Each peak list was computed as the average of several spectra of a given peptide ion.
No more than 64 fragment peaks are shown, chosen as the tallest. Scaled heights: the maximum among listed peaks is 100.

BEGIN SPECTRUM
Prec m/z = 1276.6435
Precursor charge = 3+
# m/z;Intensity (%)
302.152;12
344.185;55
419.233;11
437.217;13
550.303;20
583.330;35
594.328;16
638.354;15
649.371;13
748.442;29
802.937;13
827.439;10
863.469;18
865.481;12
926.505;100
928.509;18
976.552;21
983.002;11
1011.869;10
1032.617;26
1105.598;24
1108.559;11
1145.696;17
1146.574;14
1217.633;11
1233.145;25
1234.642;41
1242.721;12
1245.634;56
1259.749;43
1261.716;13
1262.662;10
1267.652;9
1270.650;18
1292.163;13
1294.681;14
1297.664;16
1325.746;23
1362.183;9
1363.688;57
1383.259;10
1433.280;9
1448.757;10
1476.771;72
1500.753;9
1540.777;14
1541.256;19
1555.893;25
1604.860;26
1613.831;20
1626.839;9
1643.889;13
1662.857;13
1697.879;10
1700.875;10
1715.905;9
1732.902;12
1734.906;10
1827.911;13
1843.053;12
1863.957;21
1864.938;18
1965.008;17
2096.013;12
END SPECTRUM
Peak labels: {"y(3)": 437.217, "y(4)": 550.303, "y(5)": 649.371, "y(6)": 748.442, "y(7)": 863.469, "y(8)": 976.552, "y(9)": 1105.598, "y(10)": 1234.642, "y(11)": 1363.688, "y(12)": 1476.771, "y(13)": 1604.860, "y(13)++": 802.937, "y(22)++": 1292.163, "y(28)++": 1626.839, "y(30)++": 1697.879, "b(12)": 1146.574, "b(13)": 1245.634, "b(16)": 1500.753, "b(17)": 1613.831, "b(18)": 1700.875, "b(19)": 1863.957, "b(20)": 1965.008, "b(20)++": 983.002, "b(21)": 2096.013, "b(24)++": 1233.145, "b(25)++": 1297.664, "b(26)++": 1362.183, "b(29)++": 1540.777, "y(14)-NH3": 1715.905, "a(13)": 1217.633, "p-H2O+++": 1270.650, "b(29)++ 13C": 1541.256, "b(19) 13C": 1864.938}
Candidate: GSFAAAADELGRVPSALSYTMQKLEEELDVVLFDR
Probability correct: 0.99
Other possibilities: none
PTMs: none; Theoretical neutral mass: 3826.9088 Da; Share of listed intensity explained: 53%; Cleavages seen: 21 of 34

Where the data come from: The sample derives from Escherichia coli. The peptide ions were fragmented by HCD.